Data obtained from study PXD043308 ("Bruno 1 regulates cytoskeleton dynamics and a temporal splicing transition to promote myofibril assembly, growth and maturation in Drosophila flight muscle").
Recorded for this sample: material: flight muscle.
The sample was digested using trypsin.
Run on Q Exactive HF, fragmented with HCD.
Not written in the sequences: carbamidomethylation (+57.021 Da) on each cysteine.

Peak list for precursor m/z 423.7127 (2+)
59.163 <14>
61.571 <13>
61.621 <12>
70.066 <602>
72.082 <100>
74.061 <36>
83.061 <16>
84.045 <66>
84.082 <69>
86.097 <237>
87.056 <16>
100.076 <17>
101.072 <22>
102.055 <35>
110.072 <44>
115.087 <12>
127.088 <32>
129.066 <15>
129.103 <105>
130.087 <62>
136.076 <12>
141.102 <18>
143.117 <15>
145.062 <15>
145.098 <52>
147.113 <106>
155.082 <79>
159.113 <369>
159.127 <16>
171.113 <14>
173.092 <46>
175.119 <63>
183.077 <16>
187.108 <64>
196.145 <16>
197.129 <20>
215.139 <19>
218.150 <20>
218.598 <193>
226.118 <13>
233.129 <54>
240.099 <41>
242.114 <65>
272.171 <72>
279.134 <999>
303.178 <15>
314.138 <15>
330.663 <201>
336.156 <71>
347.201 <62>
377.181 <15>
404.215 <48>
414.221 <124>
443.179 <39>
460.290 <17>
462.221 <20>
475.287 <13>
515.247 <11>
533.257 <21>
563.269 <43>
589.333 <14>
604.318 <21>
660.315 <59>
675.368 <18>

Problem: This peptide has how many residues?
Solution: Residues: 8.

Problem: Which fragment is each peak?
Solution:
147.11	y1 +K
218.15	y2 +A
462.22	y4 +DE
563.27	y5 +T
660.32	y6 +P
330.66	y6 2+
187.11	b2 +SV
129.10	y1-H2O
130.09	y1-NH3
159.11	a2
443.18	PTDE internal
70.07	immonium P
72.08	immonium V
74.06	immonium T
84.05	immonium E-H2O
84.08	immonium K-NH3
102.06	immonium E

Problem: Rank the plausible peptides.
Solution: SVPTDEAK
Certainty: very high, 98%